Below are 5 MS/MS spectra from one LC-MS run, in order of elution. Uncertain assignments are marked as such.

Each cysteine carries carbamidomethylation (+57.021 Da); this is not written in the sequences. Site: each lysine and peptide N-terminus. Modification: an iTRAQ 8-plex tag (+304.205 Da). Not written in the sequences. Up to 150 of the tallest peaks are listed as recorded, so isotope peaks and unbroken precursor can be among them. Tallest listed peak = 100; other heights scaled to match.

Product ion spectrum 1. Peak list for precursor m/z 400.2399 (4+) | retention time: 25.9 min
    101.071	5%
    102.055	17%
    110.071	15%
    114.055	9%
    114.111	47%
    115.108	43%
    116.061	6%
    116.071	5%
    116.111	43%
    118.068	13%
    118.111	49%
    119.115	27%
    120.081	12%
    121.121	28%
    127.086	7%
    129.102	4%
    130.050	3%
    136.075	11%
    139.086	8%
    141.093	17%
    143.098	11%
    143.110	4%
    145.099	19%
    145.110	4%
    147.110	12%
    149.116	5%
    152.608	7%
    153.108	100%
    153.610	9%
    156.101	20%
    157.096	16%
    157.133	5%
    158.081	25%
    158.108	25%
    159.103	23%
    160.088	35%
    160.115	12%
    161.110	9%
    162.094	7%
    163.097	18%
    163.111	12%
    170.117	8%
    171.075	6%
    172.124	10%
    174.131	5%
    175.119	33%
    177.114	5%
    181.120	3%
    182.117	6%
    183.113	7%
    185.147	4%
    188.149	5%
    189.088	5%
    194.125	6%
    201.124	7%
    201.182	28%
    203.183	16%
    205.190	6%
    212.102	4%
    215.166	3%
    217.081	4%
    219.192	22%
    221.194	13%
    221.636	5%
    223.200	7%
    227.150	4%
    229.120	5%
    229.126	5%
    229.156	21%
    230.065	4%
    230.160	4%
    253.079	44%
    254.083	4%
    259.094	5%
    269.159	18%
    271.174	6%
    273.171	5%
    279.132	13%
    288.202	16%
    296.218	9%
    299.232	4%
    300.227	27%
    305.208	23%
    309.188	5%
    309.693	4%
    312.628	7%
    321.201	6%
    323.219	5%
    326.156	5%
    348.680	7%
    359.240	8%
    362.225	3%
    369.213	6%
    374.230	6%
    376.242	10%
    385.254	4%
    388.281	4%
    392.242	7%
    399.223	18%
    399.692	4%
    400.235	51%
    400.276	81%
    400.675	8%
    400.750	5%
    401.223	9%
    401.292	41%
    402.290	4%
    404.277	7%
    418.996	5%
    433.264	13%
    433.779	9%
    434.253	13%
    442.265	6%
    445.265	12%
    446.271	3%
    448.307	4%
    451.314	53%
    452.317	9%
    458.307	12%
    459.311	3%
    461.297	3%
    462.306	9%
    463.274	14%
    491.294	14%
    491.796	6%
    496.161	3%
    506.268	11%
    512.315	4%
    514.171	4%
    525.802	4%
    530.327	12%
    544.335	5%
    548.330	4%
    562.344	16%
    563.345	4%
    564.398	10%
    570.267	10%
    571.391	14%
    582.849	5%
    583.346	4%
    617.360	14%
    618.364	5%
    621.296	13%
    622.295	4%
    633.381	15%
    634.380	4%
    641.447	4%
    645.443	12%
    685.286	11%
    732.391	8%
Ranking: {"EKDSELLR": "85%"}
Taxon: Penaeus vannamei; Precursor neutral mass: 1596.930 Da; Residues the ladder does not order: E5-L6
Peaks accounted for: 102.055 is imm. E, 114.111 is tag reporter, 115.108 is tag reporter, 116.111 is tag reporter, 118.111 is tag reporter, 119.115 is tag reporter, 121.121 is tag reporter, 175.119 is y1, 271.174 is y2-NH3, 288.202 is y2, 309.188 is y5²⁺, 309.693 is y5²⁺ M+1, 433.779 is b2²⁺, 434.253 is b1, 491.294 is b3²⁺, 491.796 is b3²⁺ M+1, 512.315 is y4-H2O, 525.802 is b4-H2O²⁺, 530.327 is y4, 582.849 is y7²⁺, 583.346 is y7²⁺ M+1, 617.360 is y5, 618.364 is y5 M+1, 732.391 is y6

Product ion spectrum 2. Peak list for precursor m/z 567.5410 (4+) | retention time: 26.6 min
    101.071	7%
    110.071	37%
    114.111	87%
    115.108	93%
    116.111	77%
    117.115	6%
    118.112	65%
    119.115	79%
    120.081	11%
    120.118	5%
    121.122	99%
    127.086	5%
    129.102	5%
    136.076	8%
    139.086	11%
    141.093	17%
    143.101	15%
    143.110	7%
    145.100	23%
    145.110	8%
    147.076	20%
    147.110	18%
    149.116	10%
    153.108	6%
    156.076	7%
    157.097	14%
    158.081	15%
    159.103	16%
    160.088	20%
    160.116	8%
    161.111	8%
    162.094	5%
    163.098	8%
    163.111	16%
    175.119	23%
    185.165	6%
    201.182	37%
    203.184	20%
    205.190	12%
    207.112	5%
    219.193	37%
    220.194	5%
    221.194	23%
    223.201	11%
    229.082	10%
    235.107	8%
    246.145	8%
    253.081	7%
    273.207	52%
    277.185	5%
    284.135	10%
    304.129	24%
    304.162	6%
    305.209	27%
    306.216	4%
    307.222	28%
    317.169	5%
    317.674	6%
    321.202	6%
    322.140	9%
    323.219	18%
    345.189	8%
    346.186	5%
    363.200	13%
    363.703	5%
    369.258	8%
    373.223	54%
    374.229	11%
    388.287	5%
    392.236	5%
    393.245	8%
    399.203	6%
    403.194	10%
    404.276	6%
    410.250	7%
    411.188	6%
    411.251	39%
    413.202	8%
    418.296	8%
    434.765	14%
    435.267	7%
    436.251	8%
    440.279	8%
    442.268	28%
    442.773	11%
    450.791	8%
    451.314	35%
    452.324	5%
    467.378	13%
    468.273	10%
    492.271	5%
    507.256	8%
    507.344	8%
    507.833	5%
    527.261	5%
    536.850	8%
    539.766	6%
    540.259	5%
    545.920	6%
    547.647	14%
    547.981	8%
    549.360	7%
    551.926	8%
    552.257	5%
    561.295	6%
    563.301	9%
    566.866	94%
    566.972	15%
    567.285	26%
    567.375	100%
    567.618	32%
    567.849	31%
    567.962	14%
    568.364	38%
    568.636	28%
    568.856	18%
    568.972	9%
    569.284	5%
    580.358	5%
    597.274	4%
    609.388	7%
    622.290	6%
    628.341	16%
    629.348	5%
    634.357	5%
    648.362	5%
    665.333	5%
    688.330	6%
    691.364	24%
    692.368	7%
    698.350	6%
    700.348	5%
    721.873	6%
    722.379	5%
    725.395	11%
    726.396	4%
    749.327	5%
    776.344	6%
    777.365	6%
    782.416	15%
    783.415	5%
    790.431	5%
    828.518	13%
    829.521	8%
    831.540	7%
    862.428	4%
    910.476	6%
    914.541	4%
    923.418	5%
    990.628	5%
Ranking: {"MHDHLDDTDFREK": "65%"}
Precursor neutral mass: 2266.135 Da
Peaks accounted for: 110.071 is imm. H, 114.111 is tag reporter, 115.108 is tag reporter, 116.111 is tag reporter, 117.115 is tag reporter, 118.112 is tag reporter, 119.115 is tag reporter, 120.118 is tag reporter, 121.122 is tag reporter, 413.202 is b4²⁺, 436.251 is b1, 442.268 is y4²⁺, 442.773 is y4²⁺ M+1, 451.314 is y1, 527.261 is b6²⁺, 580.358 is y2, 665.333 is y8²⁺, 688.330 is b3, 721.873 is y9²⁺, 722.379 is y9²⁺ M+1

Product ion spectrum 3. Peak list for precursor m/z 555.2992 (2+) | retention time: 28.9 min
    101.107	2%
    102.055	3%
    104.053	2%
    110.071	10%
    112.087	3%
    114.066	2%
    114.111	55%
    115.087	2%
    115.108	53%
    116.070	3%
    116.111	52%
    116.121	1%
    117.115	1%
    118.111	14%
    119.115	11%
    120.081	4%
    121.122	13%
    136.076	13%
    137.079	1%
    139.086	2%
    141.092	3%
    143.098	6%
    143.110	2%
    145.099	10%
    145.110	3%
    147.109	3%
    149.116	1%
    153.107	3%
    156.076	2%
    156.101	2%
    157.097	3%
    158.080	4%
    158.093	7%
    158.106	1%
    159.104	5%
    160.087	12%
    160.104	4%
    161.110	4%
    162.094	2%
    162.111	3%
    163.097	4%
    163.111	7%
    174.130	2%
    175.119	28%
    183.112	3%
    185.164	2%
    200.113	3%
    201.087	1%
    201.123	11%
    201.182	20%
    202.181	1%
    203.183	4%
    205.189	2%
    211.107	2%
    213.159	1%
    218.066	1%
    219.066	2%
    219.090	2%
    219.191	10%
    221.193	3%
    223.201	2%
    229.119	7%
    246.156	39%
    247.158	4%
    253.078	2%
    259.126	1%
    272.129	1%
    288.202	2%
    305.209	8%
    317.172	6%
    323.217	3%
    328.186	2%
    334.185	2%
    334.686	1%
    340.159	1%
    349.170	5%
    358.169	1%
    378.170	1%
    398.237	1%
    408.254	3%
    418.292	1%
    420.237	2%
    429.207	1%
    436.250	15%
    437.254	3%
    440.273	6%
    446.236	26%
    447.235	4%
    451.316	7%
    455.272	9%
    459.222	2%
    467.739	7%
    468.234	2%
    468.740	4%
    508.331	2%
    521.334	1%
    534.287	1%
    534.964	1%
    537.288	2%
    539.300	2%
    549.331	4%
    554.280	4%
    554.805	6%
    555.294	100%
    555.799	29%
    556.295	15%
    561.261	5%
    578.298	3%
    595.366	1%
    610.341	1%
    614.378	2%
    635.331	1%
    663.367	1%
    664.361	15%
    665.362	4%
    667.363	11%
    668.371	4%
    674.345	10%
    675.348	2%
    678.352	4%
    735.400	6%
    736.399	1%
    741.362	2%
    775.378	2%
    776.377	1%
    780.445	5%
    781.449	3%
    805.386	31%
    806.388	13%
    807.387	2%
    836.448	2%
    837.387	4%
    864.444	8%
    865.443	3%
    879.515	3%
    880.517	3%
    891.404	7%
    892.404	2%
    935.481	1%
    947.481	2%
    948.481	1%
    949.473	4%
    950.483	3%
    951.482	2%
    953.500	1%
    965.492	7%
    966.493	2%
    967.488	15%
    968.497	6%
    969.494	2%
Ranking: {"MLDAEAR": "80%"}
Precursor neutral mass: 1108.584 Da
Peaks accounted for: 102.055 is imm. E, 104.053 is imm. M, 112.087 is imm. R-NH3, 114.111 is tag reporter, 115.108 is tag reporter, 116.111 is tag reporter, 116.121 is tag reporter, 117.115 is tag reporter, 118.111 is tag reporter, 119.115 is tag reporter, 121.122 is tag reporter, 158.093 is y1-NH3, 175.119 is y1, 246.156 is y2, 247.158 is y2 M+1, 272.129 is y5-H2O²⁺, 358.169 is y3-NH3, 408.254 is a1, 429.207 is y4-NH3, 436.250 is b1, 437.254 is b1 M+1, 446.236 is y4, 447.235 is y4 M+1, 549.331 is b2, 561.261 is y5, 664.361 is b3, 665.362 is b3 M+1, 674.345 is y6, 675.348 is y6 M+1, 735.400 is b4, 736.399 is b4 M+1, 836.448 is a5, 864.444 is b5, 865.443 is b5 M+1, 935.481 is b6

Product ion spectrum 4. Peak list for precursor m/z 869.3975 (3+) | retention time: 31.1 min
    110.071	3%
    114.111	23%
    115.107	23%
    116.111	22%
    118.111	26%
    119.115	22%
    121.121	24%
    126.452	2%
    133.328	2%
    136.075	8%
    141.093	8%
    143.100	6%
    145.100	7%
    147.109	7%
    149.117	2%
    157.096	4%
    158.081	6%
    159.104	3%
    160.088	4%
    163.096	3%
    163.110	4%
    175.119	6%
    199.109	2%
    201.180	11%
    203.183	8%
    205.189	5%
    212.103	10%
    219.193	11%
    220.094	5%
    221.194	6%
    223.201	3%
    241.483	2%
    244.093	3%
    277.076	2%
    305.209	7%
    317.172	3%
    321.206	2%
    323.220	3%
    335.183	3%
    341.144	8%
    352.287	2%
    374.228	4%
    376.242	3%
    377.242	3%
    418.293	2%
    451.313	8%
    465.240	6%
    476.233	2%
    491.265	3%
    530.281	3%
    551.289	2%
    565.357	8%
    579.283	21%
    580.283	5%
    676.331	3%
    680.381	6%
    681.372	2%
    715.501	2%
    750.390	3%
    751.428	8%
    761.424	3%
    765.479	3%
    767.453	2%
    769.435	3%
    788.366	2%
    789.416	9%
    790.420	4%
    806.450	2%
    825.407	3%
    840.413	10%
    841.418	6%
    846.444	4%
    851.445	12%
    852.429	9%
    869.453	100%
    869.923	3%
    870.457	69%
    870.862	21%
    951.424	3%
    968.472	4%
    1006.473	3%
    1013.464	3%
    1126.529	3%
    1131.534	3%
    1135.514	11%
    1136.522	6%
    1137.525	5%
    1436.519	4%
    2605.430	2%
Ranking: {"CNPLGCEPNEYQCDNK": "99%"}
Taxon: Penaeus vannamei; Precursor neutral mass: 2605.171 Da; Residues the ladder does not order: P8-E10
Peaks accounted for: 114.111 is tag reporter, 115.107 is tag reporter, 116.111 is tag reporter, 118.111 is tag reporter, 119.115 is tag reporter, 121.121 is tag reporter, 136.075 is imm. Y, 305.209 is cleaved tag, 341.144 is internal EPN, 451.313 is y1, 465.240 is b1, 476.233 is y5-NH3²⁺, 551.289 is a2, 565.357 is y2, 579.283 is b2, 580.283 is b2 M+1, 676.331 is b3, 680.381 is y3, 761.424 is a4, 789.416 is b4, 790.420 is b4 M+1, 840.413 is y4, 841.418 is y4 M+1, 846.444 is b5, 968.472 is y5, 1006.473 is b6, 1131.534 is y6, 1135.514 is b7, 1136.522 is b7 M+1, 1137.525 is b7 M+2

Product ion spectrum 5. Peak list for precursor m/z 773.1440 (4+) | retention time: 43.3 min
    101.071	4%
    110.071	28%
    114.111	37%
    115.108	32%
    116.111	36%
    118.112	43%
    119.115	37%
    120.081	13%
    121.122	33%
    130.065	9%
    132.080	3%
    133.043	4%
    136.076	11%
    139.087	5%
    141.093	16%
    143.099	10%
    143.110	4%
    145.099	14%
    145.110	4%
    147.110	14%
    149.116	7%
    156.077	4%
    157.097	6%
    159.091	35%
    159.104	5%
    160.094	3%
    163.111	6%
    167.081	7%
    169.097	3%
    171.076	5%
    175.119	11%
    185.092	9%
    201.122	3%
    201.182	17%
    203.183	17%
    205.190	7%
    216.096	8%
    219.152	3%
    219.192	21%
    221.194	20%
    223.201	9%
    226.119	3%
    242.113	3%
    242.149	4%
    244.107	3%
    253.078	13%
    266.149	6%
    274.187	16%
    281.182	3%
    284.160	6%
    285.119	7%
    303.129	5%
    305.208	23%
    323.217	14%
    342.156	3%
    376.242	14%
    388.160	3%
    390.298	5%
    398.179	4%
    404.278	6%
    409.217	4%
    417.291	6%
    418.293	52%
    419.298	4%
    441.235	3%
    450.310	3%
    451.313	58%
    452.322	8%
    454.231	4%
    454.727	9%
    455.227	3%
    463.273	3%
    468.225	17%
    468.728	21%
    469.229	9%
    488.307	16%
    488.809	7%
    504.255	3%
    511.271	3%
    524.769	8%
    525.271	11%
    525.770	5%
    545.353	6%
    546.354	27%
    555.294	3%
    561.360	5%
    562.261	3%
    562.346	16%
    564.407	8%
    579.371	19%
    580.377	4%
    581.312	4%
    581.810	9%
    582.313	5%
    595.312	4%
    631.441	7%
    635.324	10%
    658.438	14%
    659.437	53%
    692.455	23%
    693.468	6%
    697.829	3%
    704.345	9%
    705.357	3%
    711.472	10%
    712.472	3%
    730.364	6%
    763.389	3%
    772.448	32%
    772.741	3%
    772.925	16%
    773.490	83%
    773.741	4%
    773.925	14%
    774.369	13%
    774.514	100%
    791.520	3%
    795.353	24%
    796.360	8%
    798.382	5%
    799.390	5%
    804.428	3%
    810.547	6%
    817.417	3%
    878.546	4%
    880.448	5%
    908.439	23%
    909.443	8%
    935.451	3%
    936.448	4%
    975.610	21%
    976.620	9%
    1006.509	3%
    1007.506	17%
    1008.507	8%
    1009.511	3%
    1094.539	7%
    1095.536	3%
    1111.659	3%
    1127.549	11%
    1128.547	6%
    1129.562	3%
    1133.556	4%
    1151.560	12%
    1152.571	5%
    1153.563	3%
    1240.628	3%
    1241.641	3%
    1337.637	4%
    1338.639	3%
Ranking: no peptide assigned
Precursor neutral mass: 3088.547 Da

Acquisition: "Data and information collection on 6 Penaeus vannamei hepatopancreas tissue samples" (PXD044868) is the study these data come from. The specimen is from Penaeus vannamei. Digestion was done with trypsin. Recorded on Q Exactive HF.